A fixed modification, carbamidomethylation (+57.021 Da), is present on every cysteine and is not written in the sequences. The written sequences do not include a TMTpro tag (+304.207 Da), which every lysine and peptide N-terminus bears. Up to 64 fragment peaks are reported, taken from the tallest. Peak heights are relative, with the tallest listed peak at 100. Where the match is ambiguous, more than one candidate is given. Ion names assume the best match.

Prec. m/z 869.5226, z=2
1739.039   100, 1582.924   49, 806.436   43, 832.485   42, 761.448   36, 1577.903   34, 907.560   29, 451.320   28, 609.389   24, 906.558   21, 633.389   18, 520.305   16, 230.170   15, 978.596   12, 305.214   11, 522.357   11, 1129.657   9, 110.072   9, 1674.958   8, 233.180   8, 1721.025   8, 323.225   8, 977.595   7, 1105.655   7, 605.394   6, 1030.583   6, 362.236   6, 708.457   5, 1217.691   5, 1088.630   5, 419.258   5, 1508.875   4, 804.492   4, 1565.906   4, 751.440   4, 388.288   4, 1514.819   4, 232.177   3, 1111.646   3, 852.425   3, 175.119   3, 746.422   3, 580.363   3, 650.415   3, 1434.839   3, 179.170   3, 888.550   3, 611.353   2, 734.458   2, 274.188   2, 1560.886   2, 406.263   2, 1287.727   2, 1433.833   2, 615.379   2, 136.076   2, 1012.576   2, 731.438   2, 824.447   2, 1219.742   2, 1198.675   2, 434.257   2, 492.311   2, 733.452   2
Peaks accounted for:
451.320 y1
522.357 y2
609.389 y3
708.457 y4
906.558 y6
977.595 y7
1105.655 y8
362.236 b1
419.258 b2
520.305 b3
633.389 b4
761.448 b5
832.485 b6
1030.583 b8
1129.657 b9
1287.727 b11
888.550 y6-H2O
1088.630 y8-NH3
615.379 b4-H2O
1012.576 b8-H2O
1111.646 b9-H2O
1198.675 b10-H2O
492.311 a3
605.394 a4
733.452 a5
804.492 a6
305.214 tag ion
Sequence: GGTIQAPTVSAK [secure, 99%]
Modifications: only the fixed ones | Formula: C64[13C]14H134N16[15N]4O23 | Precursor mass error: +1.4 ppm | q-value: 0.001 | From protein: Probable ATP-dependent RNA helicase DDX46 (DDX46, A0A9F2QTR8) | Organism: Python bivittatus | Observed mass: 1737.031 Da | Order not fixed by the main ion series: P7-T8

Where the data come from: The sample under study is from Python bivittatus. Protease for the digest: trypsin. Data were collected on Q Exactive HF-X. Fragment m/z values are singly charged equivalents where a charge could be assigned, and as recorded otherwise.